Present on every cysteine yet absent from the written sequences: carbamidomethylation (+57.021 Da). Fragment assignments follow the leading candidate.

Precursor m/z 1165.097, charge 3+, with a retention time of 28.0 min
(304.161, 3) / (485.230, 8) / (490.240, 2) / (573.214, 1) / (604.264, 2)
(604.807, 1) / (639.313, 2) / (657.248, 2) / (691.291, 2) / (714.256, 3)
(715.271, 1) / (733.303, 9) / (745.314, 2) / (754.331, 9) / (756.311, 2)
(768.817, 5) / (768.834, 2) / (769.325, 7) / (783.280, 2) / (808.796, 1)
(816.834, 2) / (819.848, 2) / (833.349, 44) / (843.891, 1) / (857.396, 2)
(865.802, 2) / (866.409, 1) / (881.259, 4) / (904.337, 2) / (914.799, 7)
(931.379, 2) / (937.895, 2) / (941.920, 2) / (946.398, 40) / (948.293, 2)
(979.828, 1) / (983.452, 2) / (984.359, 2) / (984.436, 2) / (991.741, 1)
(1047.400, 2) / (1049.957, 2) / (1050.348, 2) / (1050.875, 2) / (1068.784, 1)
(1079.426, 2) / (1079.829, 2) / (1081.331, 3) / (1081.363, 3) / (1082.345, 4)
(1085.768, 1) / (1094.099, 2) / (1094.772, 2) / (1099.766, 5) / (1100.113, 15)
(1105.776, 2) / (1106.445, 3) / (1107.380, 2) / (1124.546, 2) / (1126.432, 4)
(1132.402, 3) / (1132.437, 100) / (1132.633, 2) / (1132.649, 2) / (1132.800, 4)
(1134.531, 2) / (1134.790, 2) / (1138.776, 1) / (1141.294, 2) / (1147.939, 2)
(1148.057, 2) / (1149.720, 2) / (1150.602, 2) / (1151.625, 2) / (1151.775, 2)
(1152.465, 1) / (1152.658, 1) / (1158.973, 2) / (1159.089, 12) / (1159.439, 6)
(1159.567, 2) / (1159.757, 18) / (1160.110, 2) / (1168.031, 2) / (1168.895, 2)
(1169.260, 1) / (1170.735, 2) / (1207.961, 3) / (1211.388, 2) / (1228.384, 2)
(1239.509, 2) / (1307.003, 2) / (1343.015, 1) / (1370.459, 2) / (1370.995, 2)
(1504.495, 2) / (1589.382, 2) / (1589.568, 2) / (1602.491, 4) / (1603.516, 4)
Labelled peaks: y2 at 304.161, y3 at 490.240, y4 at 657.248, y5 at 714.256, y6 at 881.259, y8 at 1081.331, y12 at 1602.491, y14^2+ at 914.799, y22^2+ at 1370.459, b4 at 485.230, b6 at 639.313, b7 at 754.331, b9 at 983.452, b11^2+ at 604.264, b13^2+ at 733.303, b14^2+ at 768.834, b15^2+ at 833.349, b17^2+ at 946.398, b23^2+ at 1307.003, y6-98 at 783.280, y12-98 at 1504.495, y14-98^2+ at 865.802, b17-17^2+ at 937.895, p-98^3+ at 1132.437, p-18^3+ at 1159.089, p-17^3+ at 1159.439
Suggested sequence: RCPAPGDTQHSEEAEPEPS[Phospho]QEAES[Phospho]GS[Phospho]WER (probable)
Modifications: phosphorylation on S19, phosphorylation on S24 and phosphorylation on S26
Formula: C132H200N41O63P3S
Intensity explained: 60%
Protein: Mucin-5AC (MUC5AC, P98088)
Protein's organism: Homo sapiens
Neutral mass: 3492.269 Da

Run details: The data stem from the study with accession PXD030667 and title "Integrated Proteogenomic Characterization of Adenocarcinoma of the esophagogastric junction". The origin of the sample is Homo sapiens. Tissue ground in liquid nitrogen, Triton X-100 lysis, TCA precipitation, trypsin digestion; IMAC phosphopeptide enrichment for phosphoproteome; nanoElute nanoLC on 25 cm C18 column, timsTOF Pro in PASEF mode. Cleavage enzyme: trypsin.